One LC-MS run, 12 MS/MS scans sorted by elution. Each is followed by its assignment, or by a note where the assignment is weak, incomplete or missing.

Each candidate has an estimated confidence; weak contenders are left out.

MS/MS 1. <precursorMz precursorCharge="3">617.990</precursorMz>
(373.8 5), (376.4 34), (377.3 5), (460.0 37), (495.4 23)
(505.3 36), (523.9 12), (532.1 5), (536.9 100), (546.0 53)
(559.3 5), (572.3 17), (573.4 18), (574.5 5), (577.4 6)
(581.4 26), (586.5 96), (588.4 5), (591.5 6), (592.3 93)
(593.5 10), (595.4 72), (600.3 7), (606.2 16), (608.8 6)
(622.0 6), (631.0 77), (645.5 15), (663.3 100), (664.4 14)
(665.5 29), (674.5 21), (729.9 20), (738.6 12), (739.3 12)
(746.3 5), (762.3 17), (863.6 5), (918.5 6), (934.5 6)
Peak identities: [(495.4, "b9++"), (505.3, "y5"), (523.9, "b10++"), (600.3, "y14-H2O++"), (606.2, "a4"), (918.5, "b8")]
Proposed peptide: [TMT6plex]-MAAMAVGGAGGSRVSSGR isolated at M+1
Confidence in the match: fair, 70%

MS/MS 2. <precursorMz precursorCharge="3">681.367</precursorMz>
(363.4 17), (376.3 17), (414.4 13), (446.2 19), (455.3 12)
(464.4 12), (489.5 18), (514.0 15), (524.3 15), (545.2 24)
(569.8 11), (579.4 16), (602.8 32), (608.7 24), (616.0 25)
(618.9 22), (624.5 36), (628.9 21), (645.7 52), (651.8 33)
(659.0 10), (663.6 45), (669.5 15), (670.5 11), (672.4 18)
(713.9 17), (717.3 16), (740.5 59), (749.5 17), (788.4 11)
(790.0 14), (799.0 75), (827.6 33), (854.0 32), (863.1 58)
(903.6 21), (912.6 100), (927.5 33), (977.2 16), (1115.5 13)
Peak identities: [(363.4, "b5++"), (414.4, "b2"), (446.2, "y5"), (464.4, "b7++"), (545.2, "y6"), (618.9, "b10-H2O++"), (624.5, "b4"), (663.6, "b11++"), (713.9, "b12++"), (717.3, "y8"), (740.5, "b13-H2O++"), (749.5, "b13++"), (788.4, "y9"), (790.0, "b14-H2O++"), (799.0, "b14++"), (827.6, "b15++"), (854.0, "b16-H2O++"), (863.1, "b16++"), (903.6, "b17-H2O++"), (912.6, "b17++"), (927.5, "b7"), (977.2, "b18++"), (1115.5, "y12")]
Proposed peptide: [TMT6plex]-LAPITSDPTEATAVGAVEA
Confidence in the match: good, 90%
Modified residues: a TMT 6/10/11-plex tag on the N-terminus | Monoisotopic mass: 2041.0782 Da | Protein match: Pyruvate kinase PKM (PKM, P14618) | Peptide ends: one end was not made by the enzyme | Residues whose order the peaks leave open: L1-A2, P3-I4, S6-D7, P8-E10

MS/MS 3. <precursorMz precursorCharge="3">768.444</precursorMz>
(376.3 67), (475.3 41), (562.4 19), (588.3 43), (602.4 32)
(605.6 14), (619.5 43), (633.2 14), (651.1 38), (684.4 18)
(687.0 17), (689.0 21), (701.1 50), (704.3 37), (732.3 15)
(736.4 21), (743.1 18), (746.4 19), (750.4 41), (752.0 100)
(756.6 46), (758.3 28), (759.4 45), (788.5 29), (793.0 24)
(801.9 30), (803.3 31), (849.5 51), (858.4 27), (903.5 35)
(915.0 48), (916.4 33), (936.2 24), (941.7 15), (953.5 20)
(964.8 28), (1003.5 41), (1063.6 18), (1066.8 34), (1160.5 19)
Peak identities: [(376.3, "y1"), (475.3, "y2"), (588.3, "y3"), (602.4, "y8++"), (619.5, "b10++ or y15+++"), (633.2, "b4"), (651.1, "y9++"), (684.4, "y4-NH3"), (701.1, "b11++ or y4"), (704.3, "b5"), (758.3, "b12++"), (788.5, "y5"), (793.0, "b13-H2O++"), (801.9, "b13++"), (803.3, "b6"), (858.4, "b14++"), (903.5, "y6"), (915.0, "b15++"), (916.4, "b7"), (964.8, "b16++"), (1003.5, "b8"), (1066.8, "y7")]
Proposed peptide: [TMT6plex]-AFQGAVISPHYDSLLVK[TMT6plex]
Confidence in the match: firm, 99%
Modified residues: a TMT 6/10/11-plex tag on the N-terminus and a TMT 6/10/11-plex tag on K17 | Monoisotopic mass: 2302.3091 Da | Protein match: Pyruvate carboxylase, mitochondrial (PC, P11498) | Peptide ends: one end was not made by the enzyme | Residues whose order the peaks leave open: A1-G4

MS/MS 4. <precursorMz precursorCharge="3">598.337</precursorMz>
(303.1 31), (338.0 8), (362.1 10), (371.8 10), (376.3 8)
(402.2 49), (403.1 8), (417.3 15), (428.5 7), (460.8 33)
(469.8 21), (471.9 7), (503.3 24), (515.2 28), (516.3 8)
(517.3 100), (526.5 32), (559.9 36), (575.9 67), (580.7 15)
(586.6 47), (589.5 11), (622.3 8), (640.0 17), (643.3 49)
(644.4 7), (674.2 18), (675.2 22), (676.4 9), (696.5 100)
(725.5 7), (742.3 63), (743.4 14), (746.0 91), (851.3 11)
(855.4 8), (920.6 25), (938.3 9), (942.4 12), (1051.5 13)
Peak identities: [(303.1, "y2"), (362.1, "b4++"), (371.8, "y6++"), (402.2, "y3"), (403.1, "y3 iso1"), (428.5, "y7++"), (460.8, "b6-H2O++"), (469.8, "b6++"), (471.9, "y8++"), (515.2, "y4"), (516.3, "y4 iso1"), (517.3, "b7-H2O++"), (526.5, "b7++"), (575.9, "b8++"), (586.6, "y10++"), (622.3, "b3"), (640.0, "b9++"), (643.3, "y5"), (644.4, "y5 iso1"), (696.5, "b10++"), (725.5, "y6-NH3"), (742.3, "y6"), (743.4, "y6 iso1"), (746.0, "b11++"), (851.3, "b5"), (855.4, "y7"), (938.3, "b6"), (942.4, "y8"), (1051.5, "b7")]
Proposed peptide: [TMT6plex]-FMNTQSIVQLVQR
Confidence in the match: firm, 99%
Modified residues: a TMT 6/10/11-plex tag on the N-terminus | Monoisotopic mass: 1791.9868 Da | Protein match: Acetyl-CoA carboxylase 1 (ACACA, Q13085) | Peptide ends: one end was not made by the enzyme | Residues whose order the peaks leave open: F1-N3, Q12-R13

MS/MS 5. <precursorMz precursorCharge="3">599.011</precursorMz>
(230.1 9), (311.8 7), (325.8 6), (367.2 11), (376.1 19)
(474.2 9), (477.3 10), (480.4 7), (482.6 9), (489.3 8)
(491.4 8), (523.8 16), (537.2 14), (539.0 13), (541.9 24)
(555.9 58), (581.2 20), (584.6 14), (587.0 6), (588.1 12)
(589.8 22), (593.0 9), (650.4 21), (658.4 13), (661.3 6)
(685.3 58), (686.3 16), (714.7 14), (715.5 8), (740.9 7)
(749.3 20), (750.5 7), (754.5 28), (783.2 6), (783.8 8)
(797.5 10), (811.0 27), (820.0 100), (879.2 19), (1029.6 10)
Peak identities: [(325.8, "b4++"), (367.2, "b1"), (474.2, "y3"), (523.8, "y9++"), (537.2, "b3"), (555.9, "b8++"), (593.0, "p-H2O+++"), (650.4, "b4"), (658.4, "y12++"), (661.3, "b11++"), (685.3, "y6"), (686.3, "y6 iso1"), (714.7, "y13++"), (749.3, "b5"), (750.5, "b5 iso1"), (754.5, "b12++"), (811.0, "b13++")]
Proposed peptide: [TMT6plex]-HLGLVPLEPGGWLR + a sodium ion in place of a proton (+21.982 Da) (site open)
Confidence in the match: good, 90%
Protein match: Insulin receptor substrate 4 (IRS4, O14654)

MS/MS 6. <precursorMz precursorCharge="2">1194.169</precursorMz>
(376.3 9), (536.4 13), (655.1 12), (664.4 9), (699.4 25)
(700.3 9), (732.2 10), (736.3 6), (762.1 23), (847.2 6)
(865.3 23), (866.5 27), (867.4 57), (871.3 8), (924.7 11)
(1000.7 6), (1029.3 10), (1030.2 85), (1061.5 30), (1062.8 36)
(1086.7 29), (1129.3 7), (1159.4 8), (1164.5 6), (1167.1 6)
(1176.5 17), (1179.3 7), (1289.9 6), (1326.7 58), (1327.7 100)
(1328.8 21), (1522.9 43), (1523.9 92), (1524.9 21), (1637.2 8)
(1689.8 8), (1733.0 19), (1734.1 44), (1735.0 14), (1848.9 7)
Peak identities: [(376.3, "y1"), (655.1, "y10-H2O++ or b6"), (664.4, "y10++"), (699.4, "y4"), (700.3, "y4 iso1"), (762.1, "y12++"), (865.3, "b8"), (867.4, "y14++"), (924.7, "y15++"), (1061.5, "b10"), (1326.7, "y10"), (1522.9, "y12"), (1733.0, "y14")]
Proposed peptide: SELPLDPLPVPTEEGNPLLK[TMT6plex]
Confidence in the match: good, 85%
Modified residues: a TMT 6/10/11-plex tag on K20 | Monoisotopic mass: 2386.3198 Da | Protein match: Neutral amino acid transporter B(0) (SLC1A5, Q15758) | Residues whose order the peaks leave open: S1-L5, P7-L8, P9-V10, P11-N16, P17-L19

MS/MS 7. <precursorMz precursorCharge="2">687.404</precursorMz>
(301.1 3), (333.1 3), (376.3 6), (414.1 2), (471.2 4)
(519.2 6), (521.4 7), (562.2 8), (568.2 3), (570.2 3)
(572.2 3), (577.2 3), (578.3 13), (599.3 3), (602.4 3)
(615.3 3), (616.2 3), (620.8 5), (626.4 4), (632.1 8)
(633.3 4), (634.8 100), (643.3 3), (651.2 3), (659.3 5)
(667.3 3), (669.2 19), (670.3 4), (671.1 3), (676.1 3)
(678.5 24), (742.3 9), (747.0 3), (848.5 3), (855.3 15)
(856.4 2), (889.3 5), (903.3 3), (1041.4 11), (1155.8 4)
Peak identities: [(333.1, "y3"), (471.2, "b2"), (519.2, "y4"), (572.2, "b3"), (632.1, "y5"), (633.3, "y5 iso1"), (678.5, "p-H2O++"), (742.3, "b5"), (855.3, "b6"), (856.4, "b6 iso1"), (903.3, "y8"), (1041.4, "b7")]
Proposed peptide: [TMT6plex]-QITGLLWNLS
Confidence in the match: firm, 99%
Modified residues: a TMT 6/10/11-plex tag on the N-terminus | Monoisotopic mass: 1372.7917 Da | Peptide ends: one end was not made by the enzyme | Residues whose order the peaks leave open: Q1-I2, G4-L5, N8-S10

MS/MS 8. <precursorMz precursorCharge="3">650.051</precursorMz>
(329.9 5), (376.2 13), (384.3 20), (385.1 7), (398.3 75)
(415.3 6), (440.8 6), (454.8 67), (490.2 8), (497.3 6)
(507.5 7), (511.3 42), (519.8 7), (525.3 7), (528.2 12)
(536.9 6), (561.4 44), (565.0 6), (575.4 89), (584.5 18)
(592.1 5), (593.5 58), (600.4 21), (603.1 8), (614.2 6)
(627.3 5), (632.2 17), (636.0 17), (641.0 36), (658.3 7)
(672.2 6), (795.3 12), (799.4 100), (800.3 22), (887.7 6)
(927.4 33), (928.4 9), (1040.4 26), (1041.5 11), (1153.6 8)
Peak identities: [(398.3, "b5++"), (454.8, "b6++"), (490.2, "y3"), (511.3, "b7++"), (561.4, "b3"), (575.4, "b8++"), (603.1, "y4"), (658.3, "b4"), (795.3, "b5"), (799.4, "y6"), (800.3, "y6 iso1"), (887.7, "b13++"), (927.4, "y7"), (928.4, "y7 iso1"), (1040.4, "y8"), (1041.5, "y8 iso1"), (1153.6, "y9")]
Proposed peptide: [TMT6plex]-ALFPHLLQPVLWER
Confidence in the match: firm, 99%
Modified residues: a TMT 6/10/11-plex tag on the N-terminus | Monoisotopic mass: 1947.1297 Da | Protein match: Exportin-2 (CSE1L, P55060) | Peptide ends: one end was not made by the enzyme | Residues whose order the peaks leave open: A1-F3, P9-V10, W12-E13

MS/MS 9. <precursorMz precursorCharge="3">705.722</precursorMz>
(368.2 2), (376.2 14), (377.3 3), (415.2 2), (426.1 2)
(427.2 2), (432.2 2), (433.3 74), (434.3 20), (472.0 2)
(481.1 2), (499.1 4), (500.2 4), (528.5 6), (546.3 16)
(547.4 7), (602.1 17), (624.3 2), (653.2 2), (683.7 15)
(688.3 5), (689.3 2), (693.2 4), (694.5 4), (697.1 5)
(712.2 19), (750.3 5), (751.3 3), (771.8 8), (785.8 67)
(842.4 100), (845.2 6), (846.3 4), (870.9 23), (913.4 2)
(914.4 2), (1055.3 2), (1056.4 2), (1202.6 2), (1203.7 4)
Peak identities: [(376.2, "y1"), (377.3, "y1 iso1"), (415.2, "y2-H2O"), (433.3, "y2"), (434.3, "y2 iso1"), (546.3, "y3"), (547.4, "y3 iso1"), (602.1, "b8++"), (683.7, "b9++"), (712.2, "b10++"), (750.3, "y5"), (785.8, "b11++"), (842.4, "b12++"), (845.2, "b5"), (846.3, "b5 iso1"), (870.9, "b13++"), (913.4, "y6"), (1055.3, "b7"), (1202.6, "b8")]
Proposed peptide: [TMT6plex]-NNC[Carbamidomethyl]LNPLFYGFLGK[TMT6plex]
Confidence in the match: firm, 99%
Modified residues: a TMT 6/10/11-plex tag on the N-terminus, carbamidomethylation on C3 and a TMT 6/10/11-plex tag on K14 | Monoisotopic mass: 2114.1389 Da | Protein match: Type-1 angiotensin II receptor (AGTR1, P30556) | Peptide ends: one end was not made by the enzyme | Residues whose order the peaks leave open: N1-N5, P6-L7

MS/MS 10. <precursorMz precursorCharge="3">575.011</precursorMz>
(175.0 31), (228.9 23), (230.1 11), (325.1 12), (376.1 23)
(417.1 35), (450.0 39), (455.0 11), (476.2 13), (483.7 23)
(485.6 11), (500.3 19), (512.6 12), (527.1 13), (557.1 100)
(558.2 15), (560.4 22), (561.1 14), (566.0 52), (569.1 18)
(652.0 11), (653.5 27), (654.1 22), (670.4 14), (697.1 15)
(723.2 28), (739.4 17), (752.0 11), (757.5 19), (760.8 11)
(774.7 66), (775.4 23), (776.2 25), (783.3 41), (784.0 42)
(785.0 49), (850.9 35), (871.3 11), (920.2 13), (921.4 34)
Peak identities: [(175.0, "y1"), (417.1, "y3"), (483.7, "y8++"), (527.1, "y9++"), (557.1, "b3"), (558.2, "b3 iso1"), (569.1, "p-H2O+++"), (654.1, "b10++"), (670.4, "b4"), (697.1, "y12++"), (723.2, "y6-NH3"), (739.4, "b5-H2O"), (757.5, "b5"), (774.7, "b12++")]
Proposed peptide: [TMT6plex]-TLLLSLLATEIER plus a sodium ion in place of a proton (+21.982 Da), site not determined
Confidence in the match: good, 90%
Protein match: Phosphatidylinositol 4-kinase alpha (PI4KA, P42356)

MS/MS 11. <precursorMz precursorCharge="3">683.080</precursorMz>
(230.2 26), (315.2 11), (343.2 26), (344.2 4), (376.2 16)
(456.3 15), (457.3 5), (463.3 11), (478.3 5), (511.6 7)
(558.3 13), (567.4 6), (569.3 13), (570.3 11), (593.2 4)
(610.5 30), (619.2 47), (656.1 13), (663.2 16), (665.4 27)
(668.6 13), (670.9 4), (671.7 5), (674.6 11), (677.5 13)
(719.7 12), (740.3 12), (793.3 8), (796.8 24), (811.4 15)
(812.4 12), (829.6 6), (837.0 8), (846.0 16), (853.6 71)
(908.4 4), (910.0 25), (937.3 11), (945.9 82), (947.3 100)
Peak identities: -
Proposed peptide: none found

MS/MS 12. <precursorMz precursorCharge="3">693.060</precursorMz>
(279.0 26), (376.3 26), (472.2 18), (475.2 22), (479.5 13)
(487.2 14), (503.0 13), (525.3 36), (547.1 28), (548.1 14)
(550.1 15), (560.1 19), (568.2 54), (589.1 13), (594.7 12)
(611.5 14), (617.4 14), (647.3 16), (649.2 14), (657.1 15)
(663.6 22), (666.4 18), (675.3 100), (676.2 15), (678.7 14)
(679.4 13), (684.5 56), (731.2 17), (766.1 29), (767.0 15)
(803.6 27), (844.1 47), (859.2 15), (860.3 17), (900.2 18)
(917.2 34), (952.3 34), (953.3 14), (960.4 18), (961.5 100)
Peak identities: -
Proposed peptide: unknown

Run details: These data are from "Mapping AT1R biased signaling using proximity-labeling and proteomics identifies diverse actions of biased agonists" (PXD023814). Species: Homo sapiens. Sample details: material: cells (streptavidin-enriched proximity-labeled proteins); genotype: doxycycline-inducible AT1R-APEX overexpression; extract: biotin-streptavidin enrichment; method: TMT multiplexed labeling, Orbitrap. Digestion was done with trypsin. These are CID spectra. Expect fragment mass errors of up to 0.5 m/z.